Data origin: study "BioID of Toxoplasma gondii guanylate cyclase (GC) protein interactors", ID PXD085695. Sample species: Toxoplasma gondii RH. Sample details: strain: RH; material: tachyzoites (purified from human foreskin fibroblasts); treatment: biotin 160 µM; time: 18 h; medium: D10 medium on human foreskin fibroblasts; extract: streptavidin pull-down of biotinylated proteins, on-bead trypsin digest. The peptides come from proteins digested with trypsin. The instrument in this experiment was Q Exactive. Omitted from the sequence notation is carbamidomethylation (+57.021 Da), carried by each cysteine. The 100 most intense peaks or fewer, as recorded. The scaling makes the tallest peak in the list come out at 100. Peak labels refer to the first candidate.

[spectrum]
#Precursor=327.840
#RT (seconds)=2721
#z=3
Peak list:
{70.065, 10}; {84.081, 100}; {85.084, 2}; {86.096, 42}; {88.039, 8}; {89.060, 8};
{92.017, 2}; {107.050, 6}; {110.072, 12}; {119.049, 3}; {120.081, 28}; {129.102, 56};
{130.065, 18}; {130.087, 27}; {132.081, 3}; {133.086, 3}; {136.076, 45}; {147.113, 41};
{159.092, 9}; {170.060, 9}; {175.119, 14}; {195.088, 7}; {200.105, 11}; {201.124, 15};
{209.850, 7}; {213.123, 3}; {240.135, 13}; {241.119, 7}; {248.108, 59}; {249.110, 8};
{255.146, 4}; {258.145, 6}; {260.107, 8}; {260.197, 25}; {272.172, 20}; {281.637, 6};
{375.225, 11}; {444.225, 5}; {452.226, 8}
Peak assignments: y1 +K (147.11); y2 +L (260.20); y3 +D (375.23); b2 +KE (258.15); b3 +W (444.23); y1-H2O (129.10); y1-NH3 (130.09); b2-H2O (240.14); b2-NH3 (241.12); immonium K-NH3 (84.08); immonium L/I (86.10); immonium D (88.04); immonium Y (136.08); immonium W (159.09); immonium K-NH3 isotope (85.08)
Candidates, best first:
1) KEWYDLK | 99%
Mods: none
Calculated mass: 980.4967 Da
Backbone bonds with an ion: 5 of 6
Source protein: Small ribosomal subunit protein eS1 (BN1205_022930, B9PGG2)
Residues whose order the peaks leave open: K1-E2